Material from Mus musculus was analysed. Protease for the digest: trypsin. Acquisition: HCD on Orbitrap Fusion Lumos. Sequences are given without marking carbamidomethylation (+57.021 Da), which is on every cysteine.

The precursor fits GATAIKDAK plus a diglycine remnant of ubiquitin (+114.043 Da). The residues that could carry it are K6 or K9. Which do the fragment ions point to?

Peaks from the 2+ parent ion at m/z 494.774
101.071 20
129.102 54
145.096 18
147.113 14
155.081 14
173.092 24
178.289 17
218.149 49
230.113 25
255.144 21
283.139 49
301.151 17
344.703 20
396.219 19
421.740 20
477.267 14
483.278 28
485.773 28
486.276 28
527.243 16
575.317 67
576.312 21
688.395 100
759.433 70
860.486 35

It sits on K6: GATAIK(gg)DAK. There is a fit between y1 at 147.113 and y2 at 218.149 and K6, and none between y1 at 147.113 and y2 at 218.149 and K9.

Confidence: 99%
Annotation: 101.071 a2, 129.102 y1-H2O, 145.096 AT-CO internal, 147.113 y1, 155.081 AT-H2O internal, 173.092 AT internal, 218.149 y2, 230.113 b3, 283.139 b4-H2O, 301.151 b4, 344.703 y5^2, 396.219 b5-H2O, 421.740 y7-H2O^2, 485.773 prec-H2O^2, 486.276 prec-H2O^2+i, 575.317 y4, 688.395 y5, 759.433 y6, 860.486 y7